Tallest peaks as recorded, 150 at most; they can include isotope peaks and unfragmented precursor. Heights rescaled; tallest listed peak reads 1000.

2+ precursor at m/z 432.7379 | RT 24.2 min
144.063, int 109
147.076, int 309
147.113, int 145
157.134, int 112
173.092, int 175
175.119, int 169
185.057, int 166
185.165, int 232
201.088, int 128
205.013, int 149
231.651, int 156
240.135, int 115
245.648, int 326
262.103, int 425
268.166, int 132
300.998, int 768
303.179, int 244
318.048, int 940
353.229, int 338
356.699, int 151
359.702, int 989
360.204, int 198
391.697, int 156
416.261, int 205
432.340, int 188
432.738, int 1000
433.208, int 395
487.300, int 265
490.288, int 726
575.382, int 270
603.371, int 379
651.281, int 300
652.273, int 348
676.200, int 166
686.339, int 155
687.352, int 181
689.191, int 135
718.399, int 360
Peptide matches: {"RPVHLDQ": "fairly high, 85%"}
Modified residues: none
Calculated mass: 863.4613 Da
Mass error: -0.1 ppm
Bonds covered: 4 of 6
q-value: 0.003
From protein: 5'-3' exoribonuclease 2 (XRN2, Q9H0D6)
Location: 806-812
Organism: Homo sapiens
Measured neutral mass: 863.461 Da
Cleavage: one end was not made by the enzyme
Residues the ladder does not order: R1-V3
Fragment ions: 147.076 y1, 262.103 y2, 353.229 b3, 490.288 b4, 245.648 b4 2+, 603.371 b5, 718.399 b6, 359.702 b6 2+, 432.738 prec 2+, 360.204 b6 2+ 13C

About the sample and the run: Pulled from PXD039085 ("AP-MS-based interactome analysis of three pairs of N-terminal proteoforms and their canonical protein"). The analysed material came from Homo sapiens. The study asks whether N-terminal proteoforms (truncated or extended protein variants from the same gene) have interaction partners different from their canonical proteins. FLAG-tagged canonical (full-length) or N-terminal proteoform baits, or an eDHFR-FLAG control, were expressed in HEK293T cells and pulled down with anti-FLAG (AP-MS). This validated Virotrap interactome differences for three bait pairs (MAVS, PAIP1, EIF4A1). Sample details: strain: HEK293T; material: cells (anti-FLAG pull-down from lysate); treatment: bait PAIP1-FLAG canonical (full-length). enzyme=trypsin. MS/MS on Q Exactive HF, fragmentation by HCD.